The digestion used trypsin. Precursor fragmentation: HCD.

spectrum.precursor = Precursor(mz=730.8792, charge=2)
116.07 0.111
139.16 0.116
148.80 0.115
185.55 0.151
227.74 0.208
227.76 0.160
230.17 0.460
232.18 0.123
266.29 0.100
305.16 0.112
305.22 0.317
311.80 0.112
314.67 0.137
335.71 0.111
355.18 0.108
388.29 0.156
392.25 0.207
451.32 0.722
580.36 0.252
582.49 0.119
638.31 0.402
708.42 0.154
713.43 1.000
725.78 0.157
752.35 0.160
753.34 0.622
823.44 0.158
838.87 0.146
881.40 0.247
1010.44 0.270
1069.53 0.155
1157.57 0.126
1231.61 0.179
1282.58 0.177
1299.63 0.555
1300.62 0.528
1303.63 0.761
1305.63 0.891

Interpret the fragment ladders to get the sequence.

Precursor m/z 730.8792 at 2+ works out to 1459.744 Da neutral mass.

We read the y series from the C-terminus, starting from water plus a proton (19.018):
y1 451.32: +432.30 = K(+304.21)
y2 580.36: +129.04 = E
y3 708.42: +128.06 = Q
y4 823.44: +115.02 = D
y6 1069.53: +246.09 = maybe M(+15.99) + V; order not shown
What remains between the final y ion and the whole peptide (MH+)? 391.22 = S with the terminal +304.21

b-ion ladder, read starting at the N-terminus, from a single proton (1.007):
b1 392.25: +391.24 = S with the terminal +304.21
b3 638.31: +246.06 = maybe D + M; order not shown
b4 753.34: +115.03 = D
b5 881.40: +128.06 = Q
b6 1010.44: +129.04 = E
From the last b ion to the whole peptide (MH+ - H2O): 432.30 = K(+304.21)

Partial sequence: [+304.2071]-S[246.06 Da]DQEK[+304.2071].

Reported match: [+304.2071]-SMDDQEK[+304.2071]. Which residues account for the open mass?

246.06: MD, 246.067 by calculation
The peptide's calculated mass is 1459.747 Da.

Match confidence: 99%
Peak identities: 451.32 [y1]; 580.36 [y2]; 708.42 [y3]; 823.44 [y4]; 1069.53 [y6]; 392.25 [b1]; 638.31 [b3]; 753.34 [b4]; 881.40 [b5]; 1010.44 [b6]; 305.22 [cleaved tag]